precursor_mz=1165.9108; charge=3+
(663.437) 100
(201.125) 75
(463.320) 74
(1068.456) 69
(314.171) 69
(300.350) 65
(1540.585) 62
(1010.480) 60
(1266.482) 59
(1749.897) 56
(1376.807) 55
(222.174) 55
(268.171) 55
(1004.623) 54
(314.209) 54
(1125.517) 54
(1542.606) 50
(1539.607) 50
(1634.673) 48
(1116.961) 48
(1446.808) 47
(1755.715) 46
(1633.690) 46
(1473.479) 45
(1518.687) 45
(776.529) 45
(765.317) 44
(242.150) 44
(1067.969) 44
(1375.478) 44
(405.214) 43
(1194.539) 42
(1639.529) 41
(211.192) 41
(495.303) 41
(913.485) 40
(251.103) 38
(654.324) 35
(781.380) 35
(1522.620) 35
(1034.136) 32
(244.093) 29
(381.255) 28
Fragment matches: 222.174 y2 | 244.093 int GAD | 314.209 int LLS | 463.320 y4 | 654.324 b13-H3PO4^2 | 663.437 y6 | 776.529 y7 | 781.380 b7 | 1004.623 y9 | 1010.480 b10 | 1125.517 b11 | 1194.539 b12-H3PO4 | 1446.808 y13 | 1518.687 b14 | 1633.690 b15 | 1749.897 y16
Best hit: DR[+6.0201]LSDSTTGADS[+79.9663]LLDISSEADQQDLLSLLQAK[+4.0251] - moderate, 70%; alternatively DR[+6.0201]LSDSTTGADSLLDIS[+79.9663]SEADQQDLLSLLQAK[+4.0251] - very low, 10%; alternatively DR[+6.0201]LSDSTTGADSLLDISS[+79.9663]EADQQDLLSLLQAK[+4.0251] - very low, 5%
These differ only in where the modification sits.
Protein match: Ankycorbin (RAI14, Q9P0K7)
Location: 324-355
Taxon: Homo sapiens

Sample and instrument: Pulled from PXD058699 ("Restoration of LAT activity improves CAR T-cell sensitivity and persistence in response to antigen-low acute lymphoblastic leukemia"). The sample comes from Homo sapiens. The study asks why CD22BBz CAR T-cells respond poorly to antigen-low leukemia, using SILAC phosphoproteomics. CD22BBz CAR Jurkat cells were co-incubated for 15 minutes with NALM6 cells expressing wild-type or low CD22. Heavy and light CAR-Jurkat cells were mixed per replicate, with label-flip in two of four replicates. For digestion, trypsin was used. Peptides were fragmented with HCD and the spectra were recorded on Q Exactive HF-X.